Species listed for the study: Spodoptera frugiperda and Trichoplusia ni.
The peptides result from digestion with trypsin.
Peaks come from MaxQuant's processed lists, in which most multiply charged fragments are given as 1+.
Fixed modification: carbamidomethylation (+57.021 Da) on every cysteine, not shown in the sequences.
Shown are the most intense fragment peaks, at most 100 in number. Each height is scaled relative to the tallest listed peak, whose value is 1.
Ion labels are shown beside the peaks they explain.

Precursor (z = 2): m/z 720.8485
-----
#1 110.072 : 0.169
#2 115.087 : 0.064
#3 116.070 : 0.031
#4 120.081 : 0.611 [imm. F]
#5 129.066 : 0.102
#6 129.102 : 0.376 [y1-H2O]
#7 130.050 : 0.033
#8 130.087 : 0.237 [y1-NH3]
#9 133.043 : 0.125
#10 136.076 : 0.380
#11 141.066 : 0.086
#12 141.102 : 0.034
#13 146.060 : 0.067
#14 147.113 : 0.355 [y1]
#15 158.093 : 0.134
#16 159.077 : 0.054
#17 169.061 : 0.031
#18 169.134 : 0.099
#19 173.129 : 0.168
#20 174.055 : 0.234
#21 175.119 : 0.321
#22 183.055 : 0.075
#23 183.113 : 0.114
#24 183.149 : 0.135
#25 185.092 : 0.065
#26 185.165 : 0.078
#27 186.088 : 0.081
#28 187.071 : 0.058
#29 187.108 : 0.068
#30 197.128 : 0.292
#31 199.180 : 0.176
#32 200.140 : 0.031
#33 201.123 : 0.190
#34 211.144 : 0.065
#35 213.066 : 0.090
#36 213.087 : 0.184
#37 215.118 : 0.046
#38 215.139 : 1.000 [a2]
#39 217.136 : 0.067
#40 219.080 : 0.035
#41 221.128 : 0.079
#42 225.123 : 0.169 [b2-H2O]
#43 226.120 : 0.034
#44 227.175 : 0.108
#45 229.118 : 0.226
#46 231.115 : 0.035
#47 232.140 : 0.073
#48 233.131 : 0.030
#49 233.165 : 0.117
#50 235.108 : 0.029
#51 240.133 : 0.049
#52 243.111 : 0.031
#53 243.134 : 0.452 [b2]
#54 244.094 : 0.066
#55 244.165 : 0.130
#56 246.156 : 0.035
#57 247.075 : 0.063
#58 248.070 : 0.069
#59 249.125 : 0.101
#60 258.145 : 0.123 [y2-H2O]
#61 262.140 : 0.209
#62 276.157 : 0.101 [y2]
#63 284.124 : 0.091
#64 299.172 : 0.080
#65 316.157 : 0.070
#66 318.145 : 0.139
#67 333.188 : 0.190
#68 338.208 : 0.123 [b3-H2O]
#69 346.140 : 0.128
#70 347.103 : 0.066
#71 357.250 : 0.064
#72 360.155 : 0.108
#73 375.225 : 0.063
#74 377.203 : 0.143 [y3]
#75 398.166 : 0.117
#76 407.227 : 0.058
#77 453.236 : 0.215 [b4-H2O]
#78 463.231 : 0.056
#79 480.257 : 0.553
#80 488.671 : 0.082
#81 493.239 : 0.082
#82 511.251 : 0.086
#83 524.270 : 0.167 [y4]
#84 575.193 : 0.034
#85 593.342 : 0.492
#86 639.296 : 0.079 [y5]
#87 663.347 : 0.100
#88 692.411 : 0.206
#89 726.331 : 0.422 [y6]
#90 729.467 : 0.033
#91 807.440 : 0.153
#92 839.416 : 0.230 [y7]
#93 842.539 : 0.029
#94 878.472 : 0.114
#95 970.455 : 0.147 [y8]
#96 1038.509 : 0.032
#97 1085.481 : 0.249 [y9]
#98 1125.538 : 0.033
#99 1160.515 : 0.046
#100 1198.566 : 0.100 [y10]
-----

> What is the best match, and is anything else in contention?
#1 ELLDMISDFTEK: 99%

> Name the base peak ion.
mz=215.139; ion=a2; description=the first 2 residues (EL), charge 1+, minus CO

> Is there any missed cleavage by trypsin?
No site was missed.

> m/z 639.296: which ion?
The peak at m/z 639.296 comes from y5, that is, the last 5 residues (DFTEK), charge 1+.